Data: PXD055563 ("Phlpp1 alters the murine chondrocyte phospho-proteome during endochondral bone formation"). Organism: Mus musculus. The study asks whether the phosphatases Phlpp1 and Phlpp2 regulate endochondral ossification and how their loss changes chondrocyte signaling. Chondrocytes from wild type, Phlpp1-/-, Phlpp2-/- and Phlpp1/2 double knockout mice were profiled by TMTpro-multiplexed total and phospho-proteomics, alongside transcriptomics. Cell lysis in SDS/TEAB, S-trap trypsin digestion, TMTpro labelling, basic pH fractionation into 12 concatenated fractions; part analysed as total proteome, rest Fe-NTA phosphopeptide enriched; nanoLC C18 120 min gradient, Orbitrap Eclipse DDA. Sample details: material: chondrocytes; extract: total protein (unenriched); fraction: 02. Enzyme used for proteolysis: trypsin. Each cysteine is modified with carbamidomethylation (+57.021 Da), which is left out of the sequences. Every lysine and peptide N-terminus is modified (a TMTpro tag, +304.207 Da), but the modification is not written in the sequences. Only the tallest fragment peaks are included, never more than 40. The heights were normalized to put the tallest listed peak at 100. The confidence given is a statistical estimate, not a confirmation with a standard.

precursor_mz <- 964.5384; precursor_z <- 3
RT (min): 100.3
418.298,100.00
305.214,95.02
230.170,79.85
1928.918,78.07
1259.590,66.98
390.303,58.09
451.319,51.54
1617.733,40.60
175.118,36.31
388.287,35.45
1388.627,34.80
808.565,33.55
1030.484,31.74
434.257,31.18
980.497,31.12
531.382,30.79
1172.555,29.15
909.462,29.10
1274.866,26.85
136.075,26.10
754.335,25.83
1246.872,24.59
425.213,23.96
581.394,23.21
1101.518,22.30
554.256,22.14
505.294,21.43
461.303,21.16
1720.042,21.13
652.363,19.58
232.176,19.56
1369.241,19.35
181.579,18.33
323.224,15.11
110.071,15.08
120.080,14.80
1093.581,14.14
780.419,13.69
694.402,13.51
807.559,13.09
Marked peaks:
136.075: imm Y
175.118: y1
305.214: intact tag
390.303: a1
418.298: b1
425.213: y3
531.382: b2
554.256: y4
581.394: b5++
754.335: y6
1030.484: y8
1101.518: y9
1172.555: y10
1246.872: a6
1259.590: y11
1274.866: b6
1388.627: y12
1617.733: y14
1720.042: b10
1928.918: y17
Possible sequences: {"IIKPTLTQESAAYIAEEYSR": "secure"}
Modified residues: only the fixed ones
Chemical formula: C118[13C]14H213N27[15N]4O40
Calculated mass: 2890.5937 Da
Mass error: -0.1 ppm
Explained intensity: 62%
Bond coverage: 14 of 19
Source protein: DNA replication licensing factor MCM3 (Mcm3, P25206)
Residues: 577-596
Taxon: Mus musculus
Stretches of unproven order: P4-T5, T7-Q8, Y13-I14, A15-E16, Y18-S19